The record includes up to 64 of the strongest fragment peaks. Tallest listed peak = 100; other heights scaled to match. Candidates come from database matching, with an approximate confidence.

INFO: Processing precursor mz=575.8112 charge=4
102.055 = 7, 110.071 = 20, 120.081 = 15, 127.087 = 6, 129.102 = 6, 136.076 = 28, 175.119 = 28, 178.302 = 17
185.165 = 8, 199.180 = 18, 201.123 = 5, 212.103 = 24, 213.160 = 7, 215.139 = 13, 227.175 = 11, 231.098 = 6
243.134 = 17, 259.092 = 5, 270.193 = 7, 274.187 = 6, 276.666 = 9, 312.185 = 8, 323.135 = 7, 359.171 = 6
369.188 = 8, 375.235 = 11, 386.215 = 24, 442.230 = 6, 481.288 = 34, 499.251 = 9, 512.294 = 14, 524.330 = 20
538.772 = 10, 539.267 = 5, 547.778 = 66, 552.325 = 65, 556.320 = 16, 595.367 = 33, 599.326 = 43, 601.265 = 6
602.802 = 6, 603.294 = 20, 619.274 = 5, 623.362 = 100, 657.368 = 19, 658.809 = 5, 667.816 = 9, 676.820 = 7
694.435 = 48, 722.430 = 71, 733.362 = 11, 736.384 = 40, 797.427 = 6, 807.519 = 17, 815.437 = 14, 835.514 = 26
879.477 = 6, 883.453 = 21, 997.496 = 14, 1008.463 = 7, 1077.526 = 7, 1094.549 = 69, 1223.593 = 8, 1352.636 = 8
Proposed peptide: RIPNAAVLLEQ[Deamidated]PNFHSHTVR
How sure: 0.99
Share of listed intensity explained: 85% | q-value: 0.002 | Order taken from the database: R1-I2, P3-N4
Identified fragments: [(175.119, "y1"), (274.187, "y2"), (375.235, "y3"), (512.294, "y4"), (599.326, "y5"), (736.384, "y6"), (883.453, "y7"), (442.230, "y7 2+"), (997.496, "y8"), (499.251, "y8 2+"), (1094.549, "y9"), (547.778, "y9 2+"), (1223.593, "y10"), (1352.636, "y11"), (676.820, "y11 2+"), (733.362, "y12 2+"), (270.193, "b2"), (481.288, "b4"), (552.325, "b5"), (276.666, "b5 2+"), (623.362, "b6"), (312.185, "b6 2+"), (722.430, "b7"), (835.514, "b8"), (1077.526, "y9-NH3"), (538.772, "y9-H2O 2+"), (539.267, "y9-NH3 2+"), (603.294, "y10-H2O 2+"), (667.816, "y11-H2O 2+"), (127.087, "b2-NH3 2+"), (524.330, "a5"), (595.367, "a6"), (694.435, "a7"), (807.519, "a8"), (185.165, "internal-VL-CO"), (199.180, "internal-LL-CO"), (201.123, "internal-TV"), (212.103, "internal-PN"), (213.160, "internal-VL"), (215.139, "internal-LE-CO"), (227.175, "internal-LL"), (231.098, "internal-EQ[Deamidated]-CO"), (243.134, "internal-LE"), (259.092, "internal-EQ[Deamidated]"), (359.171, "internal-PNF"), (102.055, "imm(E)"), (110.071, "imm(H)"), (120.081, "imm(F)")]

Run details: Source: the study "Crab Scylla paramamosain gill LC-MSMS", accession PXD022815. The biological source of the sample is Scylla paramamosain. enzyme=trypsin. Mass spectrometer Orbitrap Fusion Lumos, fragmentation HCD.